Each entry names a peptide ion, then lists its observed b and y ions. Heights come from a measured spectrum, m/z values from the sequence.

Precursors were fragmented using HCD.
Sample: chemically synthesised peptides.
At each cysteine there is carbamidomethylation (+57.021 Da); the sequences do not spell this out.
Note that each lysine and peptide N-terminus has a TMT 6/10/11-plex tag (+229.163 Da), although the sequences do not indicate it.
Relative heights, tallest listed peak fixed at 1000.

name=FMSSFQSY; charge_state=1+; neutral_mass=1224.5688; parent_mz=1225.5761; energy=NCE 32
#Ion m/z  abundance  label
182.081  20  y(1)
377.239  820  b(1)
397.172  20  y(3)
508.279  730  b(2)
595.311  700  b(3)
682.343  1000  b(4)
829.412  660  b(5)
957.470  890  b(6)
1044.502  320  b(7)
$$$$

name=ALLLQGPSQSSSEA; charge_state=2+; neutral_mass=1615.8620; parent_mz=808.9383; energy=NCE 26
#Ion m/z  abundance  label
219.098  60  y(2)
301.207  30  b(1)
306.130  90  y(3)
393.162  60  y(4)
414.291  100  b(2)
480.194  100  y(5)
527.375  270  b(3)
608.252  40  y(6)
640.460  470  b(4)
768.518  1000  b(5)
792.337  90  y(8)
825.540  460  b(6)
849.358  280  y(9)
922.592  10  b(7)
977.417  70  y(10)
1009.624  170  b(8)
1090.501  50  y(11)
1137.683  270  b(9)
1203.585  10  y(12)
1224.715  170  b(10)
1311.747  120  b(11)
1398.779  70  b(12)
$$$$

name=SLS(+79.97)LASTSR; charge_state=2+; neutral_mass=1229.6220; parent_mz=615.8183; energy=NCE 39
#Ion m/z  abundance  label
175.119  1000  y(1)
262.151  180  y(2)
317.202  640  b(1)
363.199  130  y(3)
430.286  300  b(2)
450.231  240  y(4)
521.268  220  y(5)
634.352  290  y(6)
710.369  20  b(4)
781.406  30  b(5)
$$$$

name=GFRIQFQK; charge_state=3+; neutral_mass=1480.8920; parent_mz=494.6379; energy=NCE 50
#Ion m/z  abundance  label
287.192  1000  b(1)
295.684  333  b(3)²⁺
376.276  952  y(1)
416.256  71  b(5)²⁺
434.260  929  b(2)
504.334  428  y(2)
590.361  95  b(3)
651.403  286  y(3)
703.445  238  b(4)
779.461  95  y(4)
831.504  48  b(5)
892.545  48  y(5)
978.572  24  b(6)
$$$$

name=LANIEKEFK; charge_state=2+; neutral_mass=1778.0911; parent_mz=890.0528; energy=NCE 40
#Ion m/z  abundance  label
343.254  880  b(1)
376.276  550  y(1)
414.291  580  b(2)
505.326  130  y(4)²⁺
523.344  530  y(2)
528.334  1000  b(3)
564.363  60  b(6)²⁺
569.847  50  y(5)²⁺
626.389  70  y(6)²⁺
628.884  110  b(7)²⁺
641.418  350  b(4)
652.387  380  y(3)
683.411  50  y(7)²⁺
702.419  50  b(8)²⁺
718.929  110  y(8)²⁺
770.461  460  b(5)
1009.645  440  y(4)
1127.719  320  b(6)
1138.687  340  y(5)
1251.771  120  y(6)
1256.761  340  b(7)
1365.814  170  y(7)
1403.830  100  b(8)
1436.851  230  y(8)
$$$$

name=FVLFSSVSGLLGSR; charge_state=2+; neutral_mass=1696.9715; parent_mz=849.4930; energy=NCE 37
#Ion m/z  abundance  label
175.119  220  y(1)
262.151  20  y(2)
319.172  80  y(3)
377.239  1000  b(1)
432.257  70  y(4)
438.251  20  y(9)²⁺
476.307  830  b(2)
545.341  20  y(5)
589.391  530  b(3)
602.362  80  y(6)
689.394  100  y(7)
736.460  240  b(4)
788.462  50  y(8)
823.492  110  b(5)
875.495  120  y(9)
910.524  130  b(6)
962.527  270  y(10)
1009.592  40  b(7)
1096.624  40  b(8)
1109.595  310  y(11)
1153.646  70  b(9)
1222.679  280  y(12)
1266.729  60  b(10)
1321.747  170  y(13)
$$$$